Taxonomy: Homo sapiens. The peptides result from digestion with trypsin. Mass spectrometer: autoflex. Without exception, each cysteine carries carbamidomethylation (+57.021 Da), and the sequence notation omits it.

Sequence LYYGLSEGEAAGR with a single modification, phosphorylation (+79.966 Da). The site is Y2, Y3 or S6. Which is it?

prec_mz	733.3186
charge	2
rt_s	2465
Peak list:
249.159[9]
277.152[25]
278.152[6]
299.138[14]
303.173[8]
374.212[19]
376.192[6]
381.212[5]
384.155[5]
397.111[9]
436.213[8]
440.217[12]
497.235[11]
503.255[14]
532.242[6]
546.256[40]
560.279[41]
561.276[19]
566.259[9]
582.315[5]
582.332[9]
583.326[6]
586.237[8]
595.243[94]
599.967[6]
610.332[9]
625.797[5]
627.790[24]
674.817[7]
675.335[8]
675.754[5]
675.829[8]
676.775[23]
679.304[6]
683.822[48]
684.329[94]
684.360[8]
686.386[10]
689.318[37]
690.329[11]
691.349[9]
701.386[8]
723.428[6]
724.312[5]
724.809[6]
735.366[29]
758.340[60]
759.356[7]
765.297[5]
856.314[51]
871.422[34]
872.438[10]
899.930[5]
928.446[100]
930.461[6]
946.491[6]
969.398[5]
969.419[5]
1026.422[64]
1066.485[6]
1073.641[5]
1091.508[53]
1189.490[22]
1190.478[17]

The modification is placed on S6, which gives LYYGLS[Phospho]EGEAAGR. ion(s): b3 at 440.217, y8 at 856.314 and y10 at 1026.422 | fits: S6 | does not fit: Y3. The evidence from y11++ at 595.243, y8 at 856.314 and y10 at 1026.422 fits S6 and not Y2.

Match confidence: 99%
Assignments: y10-H3PO4 (928.446); y11++ (595.243); prec-H3PO4++ (684.329); y10 (1026.422); y8-H3PO4 (758.340); y11-H3PO4 (1091.508); y8 (856.314); y6 (560.279); y11-H3PO4++ (546.256); y7 (689.318); y9-H3PO4 (871.422); b2 (277.152); y12-H3PO4++ (627.790); y12++ (676.775); y11 (1189.490); y4 (374.212); y5 (503.255); b3 (440.217); b4 (497.235); a2 (249.159); y11-H2O++ (586.237); y9-H3PO4++ (436.213); y3 (303.173); prec-NH3++ (724.809); prec-H2O++ (724.312); internal YYG (384.155); y9 (969.398)